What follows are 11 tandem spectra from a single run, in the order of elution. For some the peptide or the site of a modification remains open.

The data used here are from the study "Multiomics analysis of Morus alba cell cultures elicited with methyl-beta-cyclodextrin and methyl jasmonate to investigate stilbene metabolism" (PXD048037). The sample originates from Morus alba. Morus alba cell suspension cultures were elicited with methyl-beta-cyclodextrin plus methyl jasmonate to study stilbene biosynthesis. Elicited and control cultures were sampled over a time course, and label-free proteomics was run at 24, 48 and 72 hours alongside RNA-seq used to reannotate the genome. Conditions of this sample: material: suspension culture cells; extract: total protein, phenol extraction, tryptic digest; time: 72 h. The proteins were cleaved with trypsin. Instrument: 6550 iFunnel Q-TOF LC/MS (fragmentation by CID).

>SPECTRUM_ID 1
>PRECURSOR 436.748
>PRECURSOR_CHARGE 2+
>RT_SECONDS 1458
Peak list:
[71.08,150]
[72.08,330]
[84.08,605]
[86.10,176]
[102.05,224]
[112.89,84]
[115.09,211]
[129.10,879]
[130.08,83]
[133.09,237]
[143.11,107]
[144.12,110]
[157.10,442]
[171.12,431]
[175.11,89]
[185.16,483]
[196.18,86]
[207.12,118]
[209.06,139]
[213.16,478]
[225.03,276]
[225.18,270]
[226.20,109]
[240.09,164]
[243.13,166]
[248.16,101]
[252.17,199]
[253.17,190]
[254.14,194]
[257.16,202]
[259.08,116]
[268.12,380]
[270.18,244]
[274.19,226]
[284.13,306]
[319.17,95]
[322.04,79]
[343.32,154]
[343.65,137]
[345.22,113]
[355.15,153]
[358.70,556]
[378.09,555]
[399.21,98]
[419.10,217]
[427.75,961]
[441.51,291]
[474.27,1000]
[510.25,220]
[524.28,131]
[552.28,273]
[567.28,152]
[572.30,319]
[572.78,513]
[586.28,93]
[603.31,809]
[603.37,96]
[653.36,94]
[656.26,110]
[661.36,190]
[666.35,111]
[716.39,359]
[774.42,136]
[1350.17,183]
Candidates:
- (fo)-KLEEAVR | good
PTMs: formylation on the N-terminus
Molecular formula: C37H65N11O13
Explained intensity: 41%
Order not fixed by the main ion series: V6-R7
Annotation: 474.27: y4 | 427.75: p-18^2 | 129.10: a1 | 603.31: y5 | 358.70: y6^2 | 157.10: b1 | 716.39: y6 | 72.08: imm(V) | 270.18: b2 | 274.19: y2 | 510.25: b4-18 | 257.16: y2-17 | 252.17: b2-18 | 86.10: imm(L/I) | 345.22: y3 | 586.28: y5-17

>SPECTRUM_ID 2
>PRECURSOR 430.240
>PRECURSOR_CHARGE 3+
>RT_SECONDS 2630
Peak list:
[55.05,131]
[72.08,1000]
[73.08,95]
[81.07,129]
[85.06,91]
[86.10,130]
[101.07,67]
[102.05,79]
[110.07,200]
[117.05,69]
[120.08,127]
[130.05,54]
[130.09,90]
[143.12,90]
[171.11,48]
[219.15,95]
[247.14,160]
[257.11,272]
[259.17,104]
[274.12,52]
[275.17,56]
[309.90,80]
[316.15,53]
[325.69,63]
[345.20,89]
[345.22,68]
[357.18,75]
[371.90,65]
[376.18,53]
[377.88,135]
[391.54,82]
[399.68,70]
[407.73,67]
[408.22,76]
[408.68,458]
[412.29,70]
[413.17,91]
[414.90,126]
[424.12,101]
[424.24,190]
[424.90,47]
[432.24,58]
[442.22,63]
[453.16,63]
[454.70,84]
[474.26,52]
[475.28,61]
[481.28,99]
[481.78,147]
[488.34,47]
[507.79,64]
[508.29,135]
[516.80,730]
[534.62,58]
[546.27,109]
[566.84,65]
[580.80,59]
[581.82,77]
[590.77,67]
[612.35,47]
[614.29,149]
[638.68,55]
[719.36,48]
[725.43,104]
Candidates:
- (fo)-EVAVHLHSLGAK | good
PTMs: formylation on the N-terminus
Molecular formula: C57H93N17O17
Explained intensity: 47%
Order not fixed by the main ion series: E1-V2, V4-H5, S8-L9, G10-K12
Annotation: 72.08: imm(V) | 516.80: y10^2 | 257.11: b2 | 110.07: imm(H) | 424.24: p-18^3 | 508.29: y10-17^2 | 86.10: imm(L/I) | 546.27: b5-18 | 725.43: y7 | 481.28: y9^2 | 143.12: int(VA-28) | 130.09: y1-17 | 102.05: imm(E) | 507.79: y10-18^2 | 442.22: b8-18^2 | 475.28: y5 | 275.17: y3 | 130.05: a1 | 171.11: int(VA) | 612.35: y6

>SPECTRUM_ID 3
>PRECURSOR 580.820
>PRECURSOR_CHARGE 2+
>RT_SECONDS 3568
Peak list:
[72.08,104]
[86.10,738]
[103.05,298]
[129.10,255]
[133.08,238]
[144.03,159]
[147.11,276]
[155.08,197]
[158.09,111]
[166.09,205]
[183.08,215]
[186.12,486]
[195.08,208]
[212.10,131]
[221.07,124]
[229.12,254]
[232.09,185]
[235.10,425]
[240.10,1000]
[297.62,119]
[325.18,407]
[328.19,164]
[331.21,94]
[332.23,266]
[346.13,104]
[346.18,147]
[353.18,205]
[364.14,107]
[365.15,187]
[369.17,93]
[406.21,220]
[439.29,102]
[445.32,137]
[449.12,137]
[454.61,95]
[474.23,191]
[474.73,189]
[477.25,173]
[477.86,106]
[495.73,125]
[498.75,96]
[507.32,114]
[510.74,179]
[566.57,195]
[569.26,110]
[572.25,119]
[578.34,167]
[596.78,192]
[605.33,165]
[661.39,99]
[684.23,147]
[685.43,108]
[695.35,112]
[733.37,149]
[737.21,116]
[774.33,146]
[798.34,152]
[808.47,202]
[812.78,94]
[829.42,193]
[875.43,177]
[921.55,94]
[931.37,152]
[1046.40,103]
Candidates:
- (fo)-GPGLFSEIGKK | good
PTMs: formylation on the N-terminus
Molecular formula: C53H85N13O16
Explained intensity: 28%
Order not fixed by the main ion series: G1-P2, S6-E7, G9-K11
Annotation: 240.10: b3 | 86.10: imm(L/I) | 332.23: y3 | 183.08: b2 | 353.18: b4 | 808.47: y7 | 155.08: a2 | 829.42: b8 | 445.32: y4 | 569.26: b6-18 | 661.39: y6 | 921.55: y8

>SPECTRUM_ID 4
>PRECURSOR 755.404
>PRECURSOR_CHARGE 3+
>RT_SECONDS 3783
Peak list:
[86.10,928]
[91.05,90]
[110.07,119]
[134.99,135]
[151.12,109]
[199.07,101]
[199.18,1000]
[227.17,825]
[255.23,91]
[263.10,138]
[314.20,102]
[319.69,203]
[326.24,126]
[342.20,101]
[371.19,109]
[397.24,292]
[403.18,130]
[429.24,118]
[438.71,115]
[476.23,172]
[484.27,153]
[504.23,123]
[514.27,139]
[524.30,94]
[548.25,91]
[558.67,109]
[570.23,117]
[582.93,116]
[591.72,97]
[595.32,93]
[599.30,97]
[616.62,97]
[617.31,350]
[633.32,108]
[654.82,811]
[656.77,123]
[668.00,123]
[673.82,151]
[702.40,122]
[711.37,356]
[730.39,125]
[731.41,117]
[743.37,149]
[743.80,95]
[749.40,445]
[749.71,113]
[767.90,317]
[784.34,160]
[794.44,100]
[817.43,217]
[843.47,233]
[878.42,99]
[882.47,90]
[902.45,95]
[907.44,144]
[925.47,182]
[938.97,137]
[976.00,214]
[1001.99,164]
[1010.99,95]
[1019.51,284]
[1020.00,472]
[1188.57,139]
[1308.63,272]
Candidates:
- LISTSEVILPNS(fo)ENTVGGHLR | speculative
- LISTSEVILPNSENT(fo)VGGHLR | speculative
Annotation, taking the likeliest candidate: 199.18: a2 | 86.10: imm(L/I) | 227.17: b2 | 654.82: y12^2 | 749.40: p-18^3 | 711.37: y13^2 | 767.90: y14^2 | 397.24: b4-18 | 1019.51: y19^2 | 1308.63: y12 | 843.47: b8 | 817.43: y15^2 | 976.00: y18^2 | 319.69: y6^2 | 925.47: y17^2 | 326.24: int(VIL) | 730.39: b7 | 110.07: imm(H) | 314.20: b3 | 342.20: int(EVI) | 1010.99: y19-17^2

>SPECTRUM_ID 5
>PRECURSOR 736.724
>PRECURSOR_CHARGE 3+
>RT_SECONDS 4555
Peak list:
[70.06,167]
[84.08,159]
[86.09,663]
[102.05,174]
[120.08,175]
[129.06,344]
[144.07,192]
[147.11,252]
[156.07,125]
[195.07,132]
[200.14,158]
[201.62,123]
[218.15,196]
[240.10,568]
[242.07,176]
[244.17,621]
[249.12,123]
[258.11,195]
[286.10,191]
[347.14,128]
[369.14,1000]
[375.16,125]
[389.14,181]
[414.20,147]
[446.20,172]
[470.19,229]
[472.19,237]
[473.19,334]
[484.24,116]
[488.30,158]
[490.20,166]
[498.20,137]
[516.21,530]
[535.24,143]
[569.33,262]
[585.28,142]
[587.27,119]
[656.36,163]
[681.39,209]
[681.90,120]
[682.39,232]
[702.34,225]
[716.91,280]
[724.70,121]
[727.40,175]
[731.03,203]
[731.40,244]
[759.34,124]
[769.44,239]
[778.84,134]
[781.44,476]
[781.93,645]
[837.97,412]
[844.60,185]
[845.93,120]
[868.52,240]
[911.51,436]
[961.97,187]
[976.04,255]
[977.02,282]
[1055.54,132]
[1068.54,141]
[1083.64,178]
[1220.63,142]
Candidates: no confident match

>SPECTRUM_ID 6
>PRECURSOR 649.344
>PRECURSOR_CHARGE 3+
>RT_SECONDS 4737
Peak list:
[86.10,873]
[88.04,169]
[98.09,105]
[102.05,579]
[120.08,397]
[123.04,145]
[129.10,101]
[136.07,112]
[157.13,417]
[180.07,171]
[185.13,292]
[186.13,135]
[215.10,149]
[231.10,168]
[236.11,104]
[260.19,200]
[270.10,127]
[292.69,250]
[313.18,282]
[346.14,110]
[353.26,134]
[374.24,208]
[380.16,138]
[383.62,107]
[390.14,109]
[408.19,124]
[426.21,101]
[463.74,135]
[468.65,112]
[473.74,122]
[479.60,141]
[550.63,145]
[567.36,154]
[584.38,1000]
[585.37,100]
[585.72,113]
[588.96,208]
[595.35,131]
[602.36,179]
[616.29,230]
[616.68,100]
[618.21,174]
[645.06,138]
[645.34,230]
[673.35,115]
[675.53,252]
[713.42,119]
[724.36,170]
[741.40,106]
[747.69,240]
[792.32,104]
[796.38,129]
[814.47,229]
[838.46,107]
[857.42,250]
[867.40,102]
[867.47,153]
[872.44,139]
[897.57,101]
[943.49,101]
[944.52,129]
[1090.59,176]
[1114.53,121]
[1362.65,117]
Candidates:
- ALAGTVDIDFETEPIGLGK | good
PTMs: none
Molecular formula: C87H140N20O30
Explained intensity: 47%
Order not fixed by the main ion series: A1-L2, A3-G4, T5-I8, F10-E11, P14-I15, G16-K19
Annotation: 584.38: y6 | 86.10: imm(L/I) | 102.05: imm(E) | 157.13: a2 | 120.08: imm(F) | 185.13: b2 | 313.18: b4 | 292.69: y6^2 | 814.47: y8 | 374.24: y4 | 1090.59: y10 | 567.36: y6-17 | 215.10: int(VD) | 872.44: y17-18^2 | 463.74: y9-17^2 | 1114.53: b11-18 | 713.42: y7 | 1362.65: b13 | 741.40: b8

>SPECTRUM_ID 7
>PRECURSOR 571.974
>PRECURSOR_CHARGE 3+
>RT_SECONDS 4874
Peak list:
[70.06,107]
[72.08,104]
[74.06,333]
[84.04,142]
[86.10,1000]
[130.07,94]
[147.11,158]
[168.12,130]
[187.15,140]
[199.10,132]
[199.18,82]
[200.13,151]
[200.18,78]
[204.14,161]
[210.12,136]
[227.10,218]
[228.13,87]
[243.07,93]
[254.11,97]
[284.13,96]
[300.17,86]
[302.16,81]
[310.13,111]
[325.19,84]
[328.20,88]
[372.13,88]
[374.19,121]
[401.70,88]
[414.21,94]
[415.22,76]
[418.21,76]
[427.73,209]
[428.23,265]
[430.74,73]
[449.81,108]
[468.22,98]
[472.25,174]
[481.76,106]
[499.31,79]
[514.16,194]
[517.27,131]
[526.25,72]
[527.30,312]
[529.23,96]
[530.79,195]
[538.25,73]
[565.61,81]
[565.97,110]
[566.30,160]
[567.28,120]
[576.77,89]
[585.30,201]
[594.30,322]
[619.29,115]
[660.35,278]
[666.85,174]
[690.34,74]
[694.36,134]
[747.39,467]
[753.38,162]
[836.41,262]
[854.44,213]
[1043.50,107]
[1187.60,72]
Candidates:
- LWQVPETLSDEVLGK | fair
Annotation: 86.10: imm(L/I) | 747.39: y7 | 74.06: y1^2 | 594.30: y11^2 | 527.30: b4 | 660.35: y6 | 428.23: b3 | 227.10: int(PE) | 854.44: b7 | 585.30: y11-18^2 | 472.25: y9-18^2 | 753.38: b6 | 204.14: y2 | 566.30: p-17^3 | 200.13: y4-17^2 | 565.97: p-18^3 | 70.06: imm(P) | 72.08: imm(V) | 414.21: int(WQV) | 228.13: int(QV) | 300.17: b2 | 430.74: y8^2 | 1187.60: y11

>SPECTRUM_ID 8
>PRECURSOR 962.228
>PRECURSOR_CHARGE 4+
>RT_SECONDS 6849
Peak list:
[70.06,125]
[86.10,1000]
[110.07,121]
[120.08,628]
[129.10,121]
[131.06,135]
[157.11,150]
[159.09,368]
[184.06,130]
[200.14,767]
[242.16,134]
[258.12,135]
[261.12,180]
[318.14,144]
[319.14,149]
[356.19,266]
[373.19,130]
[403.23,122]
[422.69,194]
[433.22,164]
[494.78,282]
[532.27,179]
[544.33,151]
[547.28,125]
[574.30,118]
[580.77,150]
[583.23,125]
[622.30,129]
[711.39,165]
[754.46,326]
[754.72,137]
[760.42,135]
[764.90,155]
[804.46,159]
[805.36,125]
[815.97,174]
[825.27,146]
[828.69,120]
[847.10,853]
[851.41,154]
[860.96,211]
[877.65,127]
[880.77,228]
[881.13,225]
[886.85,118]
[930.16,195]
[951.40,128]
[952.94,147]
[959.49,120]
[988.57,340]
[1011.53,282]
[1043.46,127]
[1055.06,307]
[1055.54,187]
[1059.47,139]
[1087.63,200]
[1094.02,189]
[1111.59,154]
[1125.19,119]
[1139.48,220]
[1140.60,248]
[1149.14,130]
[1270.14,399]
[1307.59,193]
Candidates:
- NIQTC(cam)LEEAFTPFGISDWN(deam)SLFWVPHPGGAAILR isolated at M+1 | speculative
- NIQTC(cam)LEEAFTPFGISDWNSLFWVPHPGGAAILR isolated at M+2 | speculative
Annotation, taking the likeliest candidate: 86.10: imm(L/I) | 200.14: a2 | 120.08: imm(F) | 159.09: imm(W) | 988.57: y10 | 754.46: y8 | 494.78: y10^2 | 356.19: b3 | 1087.63: y11 | 1307.59: b11 | 433.22: int(FWV) | 157.11: y1-18 | 1059.47: b9 | 70.06: imm(P) | 110.07: imm(H)

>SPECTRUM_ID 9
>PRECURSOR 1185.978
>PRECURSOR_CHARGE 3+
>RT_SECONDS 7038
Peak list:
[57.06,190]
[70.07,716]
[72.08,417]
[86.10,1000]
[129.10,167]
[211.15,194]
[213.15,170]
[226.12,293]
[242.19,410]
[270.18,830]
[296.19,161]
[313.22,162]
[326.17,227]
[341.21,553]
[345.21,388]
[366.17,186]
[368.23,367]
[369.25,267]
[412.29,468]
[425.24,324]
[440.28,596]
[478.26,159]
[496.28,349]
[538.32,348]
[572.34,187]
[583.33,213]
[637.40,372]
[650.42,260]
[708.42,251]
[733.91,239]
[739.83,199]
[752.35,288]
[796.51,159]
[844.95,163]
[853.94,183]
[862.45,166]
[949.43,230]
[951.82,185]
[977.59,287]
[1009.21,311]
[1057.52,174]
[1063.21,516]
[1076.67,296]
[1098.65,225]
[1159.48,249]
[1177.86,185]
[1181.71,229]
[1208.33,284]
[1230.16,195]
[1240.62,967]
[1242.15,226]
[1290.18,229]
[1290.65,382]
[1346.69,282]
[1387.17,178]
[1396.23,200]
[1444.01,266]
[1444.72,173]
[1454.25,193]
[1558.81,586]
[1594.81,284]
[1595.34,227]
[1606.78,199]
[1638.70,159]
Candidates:
- VGLVAPIDVIVPPGNTGLDPSQTSFFQVLNIPTK with a sodium ion in place of a proton (+21.982 Da); the site is not settled | tentative
Annotation: 86.10: imm(L/I) | 1240.62: y23^2 | 270.18: b3 | 70.07: imm(P) | 440.28: b5 | 1558.81: y29^2 | 412.29: a5 | 72.08: imm(V) | 242.19: a3 | 345.21: y3 | 538.32: int(PIDVI) | 1076.67: b11 | 977.59: b10 | 1346.69: y25^2 | 369.25: b4 | 650.42: b7 | 1396.23: y26^2 | 572.34: y5 | 853.94: y15^2 | 1444.72: y27-18^2 | 129.10: a2 | 844.95: y15-18^2

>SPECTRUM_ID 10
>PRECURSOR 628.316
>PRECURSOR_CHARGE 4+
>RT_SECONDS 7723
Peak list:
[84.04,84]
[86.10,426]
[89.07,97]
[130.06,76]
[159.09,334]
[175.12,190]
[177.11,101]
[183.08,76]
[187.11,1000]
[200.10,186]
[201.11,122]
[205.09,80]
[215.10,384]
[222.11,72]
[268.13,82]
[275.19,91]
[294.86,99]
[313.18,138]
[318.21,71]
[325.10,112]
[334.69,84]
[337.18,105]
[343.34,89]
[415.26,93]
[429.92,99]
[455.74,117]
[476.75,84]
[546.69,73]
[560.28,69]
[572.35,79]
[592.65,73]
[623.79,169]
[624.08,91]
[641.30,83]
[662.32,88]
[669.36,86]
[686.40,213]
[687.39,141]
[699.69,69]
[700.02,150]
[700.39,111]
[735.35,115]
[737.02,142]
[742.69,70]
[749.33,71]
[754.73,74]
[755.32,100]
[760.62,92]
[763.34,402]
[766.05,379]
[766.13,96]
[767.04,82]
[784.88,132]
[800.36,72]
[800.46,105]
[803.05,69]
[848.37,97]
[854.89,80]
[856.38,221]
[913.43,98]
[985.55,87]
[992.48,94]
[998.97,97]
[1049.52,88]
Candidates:
- DVAQLVGFLATDAGEWINGQIVR plus a potassium ion in place of a proton (+37.956 Da), site not determined | tentative
Annotation: 187.11: a2 | 86.10: imm(L/I) | 215.10: b2 | 159.09: imm(W) | 686.40: y6 | 175.12: y1 | 313.18: int(AQL) | 992.48: y18^2 | 985.55: y8 | 669.36: y6-17 | 84.04: imm(Q-17) | 268.13: b3-18 | 572.35: y5

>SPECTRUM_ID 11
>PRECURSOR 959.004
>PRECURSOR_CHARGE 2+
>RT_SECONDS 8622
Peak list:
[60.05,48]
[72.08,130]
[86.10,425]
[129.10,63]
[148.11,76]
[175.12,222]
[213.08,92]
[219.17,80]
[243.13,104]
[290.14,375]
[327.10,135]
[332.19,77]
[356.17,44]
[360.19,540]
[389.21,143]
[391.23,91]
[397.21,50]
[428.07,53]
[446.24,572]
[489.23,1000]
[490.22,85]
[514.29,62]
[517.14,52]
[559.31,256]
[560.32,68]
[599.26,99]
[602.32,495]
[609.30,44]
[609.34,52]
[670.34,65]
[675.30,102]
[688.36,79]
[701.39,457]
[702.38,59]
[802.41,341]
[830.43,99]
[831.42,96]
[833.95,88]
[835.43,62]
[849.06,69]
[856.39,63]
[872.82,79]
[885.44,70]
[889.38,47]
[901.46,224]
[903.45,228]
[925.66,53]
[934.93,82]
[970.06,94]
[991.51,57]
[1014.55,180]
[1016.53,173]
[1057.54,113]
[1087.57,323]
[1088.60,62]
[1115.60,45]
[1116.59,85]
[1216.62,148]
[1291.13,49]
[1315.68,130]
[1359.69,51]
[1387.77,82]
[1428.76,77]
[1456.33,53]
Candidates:
- (fo)-FALEIVEAITNEIGVDR | good
PTMs: formylation on the N-terminus
Molecular formula: C85H137N21O29
Explained intensity: 67%
Order not fixed by the main ion series: F1-L3, E12-I13
Annotation: 489.23: b4 | 446.24: y4 | 360.19: b3 | 602.32: b5 | 701.39: b6 | 86.10: imm(L/I) | 290.14: y2 | 802.41: y7 | 1087.57: y10 | 903.45: y8 | 901.46: b8 | 175.12: y1 | 1014.55: b9 | 1016.53: y9 | 1216.62: y11 | 389.21: y3 | 1315.68: y12 | 72.08: imm(V) | 830.43: b7 | 688.36: y6 | 1428.76: y13 | 885.44: y8-18 | 1115.60: b10